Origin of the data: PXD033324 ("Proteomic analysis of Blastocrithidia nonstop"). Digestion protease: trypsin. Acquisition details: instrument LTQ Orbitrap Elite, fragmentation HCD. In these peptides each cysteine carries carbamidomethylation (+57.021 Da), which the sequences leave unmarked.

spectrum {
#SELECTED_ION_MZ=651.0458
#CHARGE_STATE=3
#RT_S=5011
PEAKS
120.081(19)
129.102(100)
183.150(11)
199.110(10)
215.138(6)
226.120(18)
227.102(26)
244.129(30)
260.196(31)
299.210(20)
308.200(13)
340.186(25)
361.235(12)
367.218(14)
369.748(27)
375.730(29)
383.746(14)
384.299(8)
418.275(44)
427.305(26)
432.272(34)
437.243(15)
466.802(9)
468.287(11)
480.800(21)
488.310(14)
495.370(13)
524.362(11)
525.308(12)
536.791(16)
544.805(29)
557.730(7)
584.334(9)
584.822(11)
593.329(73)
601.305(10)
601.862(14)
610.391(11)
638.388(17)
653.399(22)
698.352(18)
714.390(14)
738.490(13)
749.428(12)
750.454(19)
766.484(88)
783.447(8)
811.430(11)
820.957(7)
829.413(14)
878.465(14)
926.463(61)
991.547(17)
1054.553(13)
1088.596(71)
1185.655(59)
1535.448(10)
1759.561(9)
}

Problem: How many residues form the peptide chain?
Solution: Residue count: 17.

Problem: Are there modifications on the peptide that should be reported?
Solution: No reportable modification.

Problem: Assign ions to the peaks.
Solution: 260.196 y2 | 488.310 y4 | 749.428 y6 | 878.465 y7 | 991.547 y8 | 1088.596 y9 | 544.805 y9^2+ | 1185.655 y10 | 593.329 y10^2+ | 714.390 y12^2+ | 299.210 b3 | 427.305 b4 | 524.362 b5 | 653.399 b6 | 766.484 b7 | 383.746 b7^2+ | 432.272 b8^2+ | 480.800 b9^2+ | 601.862 b11^2+ | 584.334 y10-18^2+ | 584.822 y10-17^2+ | 738.490 a7 | 199.110 internal PE-28 | 227.102 internal PE | 244.129 internal DK | 308.200 internal IPP | 340.186 internal PEI | 437.243 internal PEIP | 468.287 internal LKPE | 698.352 internal PPLENF | 120.081 Imm-F

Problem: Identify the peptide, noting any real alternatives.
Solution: KGLKPEIPPLENFLDKL, very strong

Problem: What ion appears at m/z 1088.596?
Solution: Peak m/z 1088.596 -> y9: the last 9 residues (PLENFLDKL), charge 1+.

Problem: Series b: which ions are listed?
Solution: b3, b4, b5, b6, b7, b8, b9 and b11.

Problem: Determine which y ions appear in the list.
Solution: y2, y4, y6, y7, y8, y9, y10 and y12.